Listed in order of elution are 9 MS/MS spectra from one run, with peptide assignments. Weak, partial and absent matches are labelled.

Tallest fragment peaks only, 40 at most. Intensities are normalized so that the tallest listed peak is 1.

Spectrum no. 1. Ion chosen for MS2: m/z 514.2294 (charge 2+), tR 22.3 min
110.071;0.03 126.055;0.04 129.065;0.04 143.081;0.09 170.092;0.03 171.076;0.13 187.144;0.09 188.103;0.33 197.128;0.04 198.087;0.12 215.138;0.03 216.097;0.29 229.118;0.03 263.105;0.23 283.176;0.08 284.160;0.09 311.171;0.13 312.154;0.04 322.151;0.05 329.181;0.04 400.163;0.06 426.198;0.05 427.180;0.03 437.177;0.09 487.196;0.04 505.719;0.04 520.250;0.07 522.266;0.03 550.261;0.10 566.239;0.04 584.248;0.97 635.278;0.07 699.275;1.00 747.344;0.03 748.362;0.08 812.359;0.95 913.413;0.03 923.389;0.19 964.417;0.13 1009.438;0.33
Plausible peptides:
* NTIDPSHPM(ox)	very high, 99%
Elemental formula: C42H66N12O16S
Theoretical neutral mass: 1026.4440 Da
Backbone bonds with an ion: 7 of 8
Fragment annotation: 699.275 -> y6; 584.248 -> y5; 812.359 -> y7; 188.103 -> a2; 216.097 -> b2; 263.105 -> y2; 311.171 -> b3-H2O; 198.087 -> b2-H2O; 437.177 -> DPSH internal; 187.144 -> TI-CO internal; 748.362 -> y7-CH4SO; 520.250 -> y5-CH4SO; 635.278 -> y6-CH4SO; 400.163 -> y3; 322.151 -> PSH internal; 426.198 -> b4-H2O; 566.239 -> y5-H2O; 329.181 -> b3; 197.128 -> TI-H2O internal; 312.154 -> b3-NH3; 487.196 -> y4; 505.719 -> prec-NH3 2+; 110.071 -> imm(H); 427.180 -> b4-NH3; 215.138 -> TI internal; 229.118 -> ID internal; 747.344 -> b7-H2O; 913.413 -> y8

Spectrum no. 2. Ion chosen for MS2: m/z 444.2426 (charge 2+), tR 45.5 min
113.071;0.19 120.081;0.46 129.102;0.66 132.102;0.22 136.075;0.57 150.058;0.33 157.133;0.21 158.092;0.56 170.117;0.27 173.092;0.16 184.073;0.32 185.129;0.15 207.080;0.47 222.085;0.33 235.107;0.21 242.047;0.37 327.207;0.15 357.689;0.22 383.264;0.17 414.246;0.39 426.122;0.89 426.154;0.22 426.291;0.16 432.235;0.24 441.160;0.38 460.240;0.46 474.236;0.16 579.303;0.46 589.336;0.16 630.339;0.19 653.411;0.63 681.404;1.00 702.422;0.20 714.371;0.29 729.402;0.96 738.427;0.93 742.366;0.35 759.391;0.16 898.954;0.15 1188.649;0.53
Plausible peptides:
* GTVRPGLGM	very high, 99%
Elemental formula: C37H66N12O11S
Theoretical neutral mass: 886.4695 Da
Backbone bonds with an ion: 5 of 8
Fragment annotation: 681.404 -> b7; 729.402 -> y7; 738.427 -> b8; 653.411 -> a7; 207.080 -> y2; 414.246 -> b4; 150.058 -> y1; 630.339 -> y6; 474.236 -> y5

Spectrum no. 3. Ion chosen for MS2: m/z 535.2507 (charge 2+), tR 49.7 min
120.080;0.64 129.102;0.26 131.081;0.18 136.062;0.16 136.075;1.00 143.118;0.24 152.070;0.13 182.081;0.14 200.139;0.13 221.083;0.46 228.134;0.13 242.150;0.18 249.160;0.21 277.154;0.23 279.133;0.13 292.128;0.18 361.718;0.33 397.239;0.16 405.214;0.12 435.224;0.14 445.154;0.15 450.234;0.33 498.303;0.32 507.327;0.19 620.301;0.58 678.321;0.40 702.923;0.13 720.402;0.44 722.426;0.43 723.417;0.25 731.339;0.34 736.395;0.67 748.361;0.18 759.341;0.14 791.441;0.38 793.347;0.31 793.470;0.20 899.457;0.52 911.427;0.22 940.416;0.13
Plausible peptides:
* SAYQSITHY	very high, 99%
Elemental formula: C48H68N12O16
Theoretical neutral mass: 1068.4876 Da
Backbone bonds with an ion: 4 of 8
Fragment annotation: 136.075 -> imm(Y); 620.301 -> y5; 731.339 -> y6-NH3; 911.427 -> y7; 131.081 -> a2; 748.361 -> y6; 182.081 -> y1

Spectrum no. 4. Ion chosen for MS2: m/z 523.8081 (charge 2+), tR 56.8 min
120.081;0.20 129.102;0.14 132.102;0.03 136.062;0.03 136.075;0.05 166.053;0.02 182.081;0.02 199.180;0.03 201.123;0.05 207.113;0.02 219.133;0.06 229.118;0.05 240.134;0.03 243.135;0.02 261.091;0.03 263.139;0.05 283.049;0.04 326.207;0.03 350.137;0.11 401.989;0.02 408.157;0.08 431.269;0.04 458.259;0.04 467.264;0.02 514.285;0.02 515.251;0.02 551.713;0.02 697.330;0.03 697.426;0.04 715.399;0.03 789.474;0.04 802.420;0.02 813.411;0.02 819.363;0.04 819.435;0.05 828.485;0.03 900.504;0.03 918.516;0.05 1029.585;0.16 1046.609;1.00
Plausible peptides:
* KESLKELSL	high, 90%
Elemental formula: C46H83N11O16
Theoretical neutral mass: 1045.6019 Da
Backbone bonds with an ion: 6 of 8
Fragment annotation: 1046.609 -> prec; 219.133 -> y2; 201.123 -> y2-H2O; 918.516 -> y8; 789.474 -> y7; 458.259 -> b4; 900.504 -> y8-H2O; 132.102 -> y1; 240.134 -> b2-H2O; 828.485 -> b7; 715.399 -> b6

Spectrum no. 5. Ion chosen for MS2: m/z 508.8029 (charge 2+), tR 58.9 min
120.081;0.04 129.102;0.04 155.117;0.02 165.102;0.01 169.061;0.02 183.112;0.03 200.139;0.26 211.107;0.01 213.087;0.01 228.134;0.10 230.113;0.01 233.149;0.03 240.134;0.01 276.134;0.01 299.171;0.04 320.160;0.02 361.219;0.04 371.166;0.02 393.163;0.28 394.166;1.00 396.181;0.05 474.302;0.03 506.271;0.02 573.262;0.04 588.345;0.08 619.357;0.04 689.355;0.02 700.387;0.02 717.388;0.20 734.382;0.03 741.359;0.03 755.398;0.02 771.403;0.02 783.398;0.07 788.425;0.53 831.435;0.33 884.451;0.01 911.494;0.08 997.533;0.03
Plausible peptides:
* KESELLKGL	low, 45%
* none of these	low, 55%
Fragment annotation: 700.387 -> b6; 240.134 -> b2-H2O

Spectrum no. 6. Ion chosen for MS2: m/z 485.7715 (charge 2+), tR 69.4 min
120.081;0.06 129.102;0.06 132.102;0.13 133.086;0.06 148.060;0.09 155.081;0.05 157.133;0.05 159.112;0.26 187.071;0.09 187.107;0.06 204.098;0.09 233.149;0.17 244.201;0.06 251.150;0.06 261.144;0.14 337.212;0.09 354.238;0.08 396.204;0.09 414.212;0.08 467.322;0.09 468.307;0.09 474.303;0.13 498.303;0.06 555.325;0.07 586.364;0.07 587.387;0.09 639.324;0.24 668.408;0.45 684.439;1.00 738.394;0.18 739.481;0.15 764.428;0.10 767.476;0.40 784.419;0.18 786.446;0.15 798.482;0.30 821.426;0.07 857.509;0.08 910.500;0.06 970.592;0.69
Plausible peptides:
* HLYPGAVTI	very high, 98%
Elemental formula: C46H71N11O12
Theoretical neutral mass: 969.5284 Da
Backbone bonds with an ion: 5 of 8
Fragment annotation: 639.324 -> b6; 738.394 -> b7; 233.149 -> y2; 132.102 -> y1; 396.204 -> b3-H2O; 414.212 -> b3; 821.426 -> b8-H2O; 251.150 -> b2

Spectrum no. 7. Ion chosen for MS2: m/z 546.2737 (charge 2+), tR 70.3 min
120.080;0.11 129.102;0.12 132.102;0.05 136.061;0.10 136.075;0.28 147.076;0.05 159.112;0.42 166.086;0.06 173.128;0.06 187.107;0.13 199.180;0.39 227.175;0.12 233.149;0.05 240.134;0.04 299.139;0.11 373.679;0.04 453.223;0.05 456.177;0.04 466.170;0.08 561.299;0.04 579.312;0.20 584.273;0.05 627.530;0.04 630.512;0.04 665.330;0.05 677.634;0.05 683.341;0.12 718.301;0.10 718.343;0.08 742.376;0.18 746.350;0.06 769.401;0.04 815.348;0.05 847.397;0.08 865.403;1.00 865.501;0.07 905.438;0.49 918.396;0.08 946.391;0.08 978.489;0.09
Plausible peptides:
* SVYYEKVGF	very high, 99%
Elemental formula: C53H74N10O15
Theoretical neutral mass: 1090.5335 Da
Backbone bonds with an ion: 4 of 8
Fragment annotation: 905.438 -> y7; 159.112 -> a2; 136.075 -> imm(Y); 579.312 -> y5; 742.376 -> y6; 187.107 -> b2; 120.080 -> imm(F); 166.086 -> y1; 453.223 -> y7 2+; 584.273 -> YYEK internal; 561.299 -> y5-H2O; 456.177 -> YYE internal

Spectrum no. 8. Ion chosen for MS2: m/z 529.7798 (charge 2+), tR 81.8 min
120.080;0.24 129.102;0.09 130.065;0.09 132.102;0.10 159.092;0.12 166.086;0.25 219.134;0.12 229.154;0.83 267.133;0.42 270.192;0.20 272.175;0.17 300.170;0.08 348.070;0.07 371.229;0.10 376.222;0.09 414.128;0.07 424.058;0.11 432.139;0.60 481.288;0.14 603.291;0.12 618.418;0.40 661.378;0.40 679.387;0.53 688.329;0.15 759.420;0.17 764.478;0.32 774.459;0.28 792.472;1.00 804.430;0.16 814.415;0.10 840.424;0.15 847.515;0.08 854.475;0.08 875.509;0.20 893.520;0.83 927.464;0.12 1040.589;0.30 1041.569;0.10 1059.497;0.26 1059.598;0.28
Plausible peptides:
* KELPEGWSL	high, 90%
Elemental formula: C49H75N11O15
Theoretical neutral mass: 1057.5444 Da
Backbone bonds with an ion: 3 of 8
Fragment annotation: 840.424 -> b7; 688.329 -> y6; 927.464 -> b8; 159.092 -> imm(W); 219.134 -> y2; 132.102 -> y1; 371.229 -> b3

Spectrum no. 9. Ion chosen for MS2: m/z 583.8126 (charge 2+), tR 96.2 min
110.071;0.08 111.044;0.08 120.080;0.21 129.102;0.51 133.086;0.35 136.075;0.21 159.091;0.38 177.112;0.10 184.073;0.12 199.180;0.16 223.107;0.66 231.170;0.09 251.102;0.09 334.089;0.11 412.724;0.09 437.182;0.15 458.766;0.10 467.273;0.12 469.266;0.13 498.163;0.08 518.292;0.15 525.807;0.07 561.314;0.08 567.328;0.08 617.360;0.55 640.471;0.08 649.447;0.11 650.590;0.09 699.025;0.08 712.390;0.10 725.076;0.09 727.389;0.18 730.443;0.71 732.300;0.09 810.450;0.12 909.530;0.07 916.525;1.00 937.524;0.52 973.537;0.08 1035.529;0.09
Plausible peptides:
* SYWLVRTEL	very high, 99%
Elemental formula: C55H83N13O15
Theoretical neutral mass: 1165.6132 Da
Backbone bonds with an ion: 5 of 8
Fragment annotation: 916.525 -> y7; 730.443 -> y6; 223.107 -> a2; 617.360 -> y5; 159.091 -> imm(W); 136.075 -> imm(Y); 518.292 -> y4; 437.182 -> b3; 458.766 -> y7 2+; 1035.529 -> b8; 251.102 -> b2

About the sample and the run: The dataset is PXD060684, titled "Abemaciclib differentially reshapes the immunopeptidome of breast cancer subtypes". Taxonomy: Homo sapiens. The analysis was done without digesting the sample with a protease. The instrument used was LTQ FT.